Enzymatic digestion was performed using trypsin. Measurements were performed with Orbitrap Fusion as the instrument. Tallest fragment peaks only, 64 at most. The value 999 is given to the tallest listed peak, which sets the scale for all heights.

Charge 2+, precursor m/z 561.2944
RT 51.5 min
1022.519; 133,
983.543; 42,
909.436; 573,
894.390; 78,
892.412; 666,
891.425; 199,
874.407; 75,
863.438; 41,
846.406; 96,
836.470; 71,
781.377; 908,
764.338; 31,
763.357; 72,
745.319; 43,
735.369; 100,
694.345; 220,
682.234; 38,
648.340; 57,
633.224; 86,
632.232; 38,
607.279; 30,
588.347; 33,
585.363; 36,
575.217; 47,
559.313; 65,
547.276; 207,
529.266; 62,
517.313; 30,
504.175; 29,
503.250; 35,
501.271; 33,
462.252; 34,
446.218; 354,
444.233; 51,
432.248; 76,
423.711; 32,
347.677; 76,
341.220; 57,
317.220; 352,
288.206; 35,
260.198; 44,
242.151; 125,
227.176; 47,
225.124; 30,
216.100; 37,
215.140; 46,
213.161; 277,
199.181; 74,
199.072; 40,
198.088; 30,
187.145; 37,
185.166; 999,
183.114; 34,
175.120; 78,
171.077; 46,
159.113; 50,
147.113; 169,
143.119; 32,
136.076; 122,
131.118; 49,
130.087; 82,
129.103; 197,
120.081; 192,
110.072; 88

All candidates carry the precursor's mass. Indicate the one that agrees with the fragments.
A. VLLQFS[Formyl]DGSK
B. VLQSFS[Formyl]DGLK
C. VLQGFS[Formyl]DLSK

Answer: B
A count of matched b and y ions gives 4 for A, 12 for B and 7 for C.

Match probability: 90%
Peak labels: 147.113 y1, 260.198 y2, 317.220 y3, 432.248 y4, 547.276 y5, 694.345 y6, 347.677 y6^2, 781.377 y7, 909.436 y8, 1022.519 y9, 213.161 b2, 341.220 b3, 129.103 y1-18, 130.087 y1-17, 529.266 y5-18, 891.425 y8-18, 892.412 y8-17, 446.218 y8-18^2, 503.250 y9-17^2, 185.166 a2, 198.088 QS-18 internal, 216.100 QS internal, 242.151 LQ internal, 120.081 immonium F